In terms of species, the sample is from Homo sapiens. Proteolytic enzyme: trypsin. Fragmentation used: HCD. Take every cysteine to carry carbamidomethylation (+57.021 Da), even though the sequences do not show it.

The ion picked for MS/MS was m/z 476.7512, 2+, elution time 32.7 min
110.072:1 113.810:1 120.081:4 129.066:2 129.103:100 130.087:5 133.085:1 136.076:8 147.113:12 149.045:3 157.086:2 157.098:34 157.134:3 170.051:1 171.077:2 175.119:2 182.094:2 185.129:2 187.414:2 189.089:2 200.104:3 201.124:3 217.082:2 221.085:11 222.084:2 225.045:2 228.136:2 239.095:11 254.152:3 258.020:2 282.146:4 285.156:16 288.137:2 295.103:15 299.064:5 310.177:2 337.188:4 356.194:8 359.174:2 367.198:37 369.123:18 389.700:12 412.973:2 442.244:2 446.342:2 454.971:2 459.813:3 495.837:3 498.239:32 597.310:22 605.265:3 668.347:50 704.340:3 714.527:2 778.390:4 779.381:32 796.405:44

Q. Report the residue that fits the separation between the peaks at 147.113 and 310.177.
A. Peak-to-peak difference 163.064; matches tyrosine (Y), residue mass 163.063.

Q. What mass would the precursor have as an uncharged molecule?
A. Multiplying (m/z − 1.00728) by 2 gives a neutral mass of 951.488 Da.

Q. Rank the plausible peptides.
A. GVQAVMGYK
How sure: 0.99

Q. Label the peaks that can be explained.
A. {"y1": 147.113, "y2": 310.177, "y3": 367.198, "y4": 498.239, "y5": 597.310, "y6": 668.347, "y7": 796.405, "b2": 157.098, "b3": 285.156, "b4": 356.194, "y1-NH3": 130.087, "y7-NH3": 779.381, "a2": 129.103, "int(QA)": 200.104, "int(VQ)": 228.136, "int(VMG)": 288.137, "int(AVMG)": 359.174, "imm. Y": 136.076}

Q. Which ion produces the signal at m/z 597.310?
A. m/z 597.310 is y5: the last 5 residues (VMGYK), charge 1+.